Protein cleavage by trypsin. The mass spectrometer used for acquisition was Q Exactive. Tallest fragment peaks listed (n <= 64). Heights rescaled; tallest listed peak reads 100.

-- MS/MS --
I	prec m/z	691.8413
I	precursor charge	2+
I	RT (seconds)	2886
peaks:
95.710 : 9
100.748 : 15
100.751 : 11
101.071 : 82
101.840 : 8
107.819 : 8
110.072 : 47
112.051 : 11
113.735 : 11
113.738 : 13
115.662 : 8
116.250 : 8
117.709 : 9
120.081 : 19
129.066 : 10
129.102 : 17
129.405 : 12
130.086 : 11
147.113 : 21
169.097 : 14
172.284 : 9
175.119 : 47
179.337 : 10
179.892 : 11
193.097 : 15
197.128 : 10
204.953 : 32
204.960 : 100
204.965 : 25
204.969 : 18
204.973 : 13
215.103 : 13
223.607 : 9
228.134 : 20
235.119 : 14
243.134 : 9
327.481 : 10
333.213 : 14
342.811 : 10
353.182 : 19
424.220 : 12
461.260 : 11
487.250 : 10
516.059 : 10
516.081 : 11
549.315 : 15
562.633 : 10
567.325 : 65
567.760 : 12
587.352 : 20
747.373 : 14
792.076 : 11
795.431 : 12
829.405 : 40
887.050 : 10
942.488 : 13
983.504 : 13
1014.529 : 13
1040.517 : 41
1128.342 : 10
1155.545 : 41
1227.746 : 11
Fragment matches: 101.071 is a2; 110.072 is immonium H; 129.066 is b2; 129.102 is y1-H2O; 130.086 is y1-NH3; 147.113 is y1; 228.134 is b3; 333.213 is y3; 549.315 is y5-H2O; 567.325 is y5; 795.431 is y7; 983.504 is y9; 1040.517 is y10; 1155.545 is y11
Putative IDs: {"GAVDGGMDIPHSVK": "99%"}
Chemical formula: C58H95N17O20S
Calculated mass: 1381.6660 Da
Precursor mass error: +1.5 ppm
Explained intensity: 35%
Cleavages seen: 8 of 13
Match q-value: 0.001
Measured neutral mass: 1381.668 Da